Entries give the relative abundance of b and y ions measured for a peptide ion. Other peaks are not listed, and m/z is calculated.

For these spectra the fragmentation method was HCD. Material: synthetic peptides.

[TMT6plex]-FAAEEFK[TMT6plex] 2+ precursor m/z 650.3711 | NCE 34
376.276 579 y1
377.239 899 b1
448.276 619 b2
519.313 430 b3
523.344 699 y2
648.355 609 b4
652.387 549 y3
777.398 739 b5
781.429 480 y4
852.466 649 y5
923.504 999 y6
924.466 460 b6

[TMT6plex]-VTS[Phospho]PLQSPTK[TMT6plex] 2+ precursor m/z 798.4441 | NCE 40
329.239 659 b1
376.276 579 y1
430.286 330 b2
477.323 120 y2
500.305 100 y7^2
574.376 999 y3
661.408 649 y4
789.467 160 y5
902.551 60 y6
999.604 230 y7

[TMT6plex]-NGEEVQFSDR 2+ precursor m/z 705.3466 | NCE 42
175.119 999 y1
290.146 70 y2
344.213 220 b1
377.178 80 y3
401.235 130 b2
524.246 90 y4
530.277 330 b3
652.305 60 y5
659.320 919 b4
751.373 200 y6
758.388 350 b5
880.416 100 y7
886.447 250 b6
1009.458 30 y8
1066.480 120 y9

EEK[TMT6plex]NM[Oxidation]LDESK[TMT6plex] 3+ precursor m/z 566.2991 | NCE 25
259.092 40 b2
365.700 60 b4^2
376.276 290 y1
410.734 50 y5^2
439.218 330 b5^2
463.308 649 y2
484.252 40 y6^2
495.760 240 b6^2
541.273 30 y7^2
553.273 170 b7^2
592.350 579 y3
616.350 120 b3
617.795 120 b8^2
661.311 50 b9^2
707.377 999 y4
719.902 90 y8^2
730.393 100 b4
820.461 310 y5
877.429 50 b5

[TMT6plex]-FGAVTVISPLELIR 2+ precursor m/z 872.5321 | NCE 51
175.119 779 y1
288.203 100 y2
377.239 420 b1
401.287 180 y3
434.260 729 b2
505.297 999 b3
604.366 619 b4
643.414 10 y5
705.413 749 b5
740.466 60 y6
804.482 250 b6
827.499 40 y7
917.566 50 b7
940.583 20 y8
1004.598 30 b8
1039.651 10 y9
1140.699 20 y10

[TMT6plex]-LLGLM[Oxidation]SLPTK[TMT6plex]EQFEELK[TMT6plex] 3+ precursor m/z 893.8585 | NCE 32
343.254 619 b1
376.276 310 y1
456.338 340 b2
489.360 240 y2
513.360 350 b3
618.402 170 y3
626.444 290 b4
747.445 150 y4
754.940 120 y8^2
764.980 20 b10^2
773.479 60 b5
805.464 30 y9^2
829.502 60 b11^2
853.990 619 y10^2
860.511 80 b6
893.531 999 b12^2
894.513 569 y5
910.532 170 y11^2
954.048 160 y12^2
967.065 40 b13^2
973.595 80 b7
1022.572 130 y6
1027.566 20 y13^2
1031.587 30 b14^2
1096.108 40 b15^2
1112.619 50 y15^2
1151.615 140 y7
1152.650 70 b16^2
1169.161 40 y16^2
1508.872 30 y8
1609.920 20 y9
1706.973 170 y10
1907.089 10 y12

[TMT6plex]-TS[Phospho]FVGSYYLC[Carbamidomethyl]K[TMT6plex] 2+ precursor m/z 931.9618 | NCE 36
331.218 659 b1
376.276 999 y1
498.216 150 b2
536.306 929 y2
645.285 40 b3
649.390 559 y3
744.353 170 b4
801.375 40 b5
812.454 450 y4
975.517 260 y5
1062.549 210 y6
1119.571 719 y7
1218.639 270 y8
1365.707 270 y9

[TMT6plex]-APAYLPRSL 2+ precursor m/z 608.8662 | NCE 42
132.102 50 y1
219.134 70 y2
301.207 999 b1
398.260 60 b2
469.297 579 b3
472.288 390 y4
499.803 160 b7^2
543.319 50 b8^2
585.372 110 y5
632.361 969 b4
745.445 340 b5
748.435 140 y6
819.472 120 y7
842.497 20 b6
916.525 759 y8

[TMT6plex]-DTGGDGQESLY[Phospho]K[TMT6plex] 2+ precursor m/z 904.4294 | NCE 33
345.197 440 b1
376.276 310 y1
446.245 140 b2
503.266 90 b3
560.288 80 b4
619.305 160 y2
675.315 999 b5
732.389 90 y3
819.422 250 y4
860.395 130 b7
948.464 40 y5
989.437 150 b8
1076.469 50 b9
1133.544 380 y7
1189.553 50 b10
1248.571 20 y8
1305.593 20 y9
1362.614 40 y10
1432.583 30 b11
1463.662 50 y11

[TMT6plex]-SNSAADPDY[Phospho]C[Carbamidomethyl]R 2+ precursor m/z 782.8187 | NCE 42
175.119 390 y1
317.202 180 b1
335.150 70 y2
431.245 100 b2
518.277 220 b3
578.179 549 y3
589.314 220 b4
660.351 180 b5
693.206 80 y4
775.378 699 b6
790.259 999 y5
987.458 80 b8

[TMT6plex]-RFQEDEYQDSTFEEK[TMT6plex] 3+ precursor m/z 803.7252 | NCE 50
193.639 120 b1^2
267.173 40 b2^2
331.203 70 b3^2
376.276 420 y1
386.271 200 b1
395.724 140 b4^2
453.238 999 b5^2
505.318 290 y2
517.759 160 b6^2
533.340 280 b2
599.291 30 b7^2
634.361 190 y3
661.398 50 b3
663.320 20 b8^2
720.833 30 b9^2
781.429 80 y4
790.441 140 b4
882.477 20 y5
905.468 569 b5
969.509 10 y6
1012.452 20 y14^2
1034.510 120 b6
1197.574 20 b7
1440.659 20 b9

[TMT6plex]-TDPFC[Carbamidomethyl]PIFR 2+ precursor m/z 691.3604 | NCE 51
175.119 420 y1
322.187 90 y2
331.218 200 b1
435.271 10 y3
446.245 999 b2
532.324 110 y4
543.298 290 b3
690.366 180 b4
692.355 30 y5
839.423 10 y6
850.397 20 b5
936.476 110 y7

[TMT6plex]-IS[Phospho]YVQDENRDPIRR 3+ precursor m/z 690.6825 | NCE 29
175.119 999 y1
271.182 180 y4^2
328.696 30 y5^2
343.254 150 b1
406.746 50 y6^2
463.768 200 y7^2
510.253 30 b2
528.289 410 y8^2
541.357 519 y4
585.802 20 y9^2
649.832 40 y10^2
656.384 70 y5
673.316 30 b3
765.345 380 b10^2
772.384 90 b4
780.898 80 y12^2
948.464 80 b13^2
1015.470 60 b6
1144.512 20 b7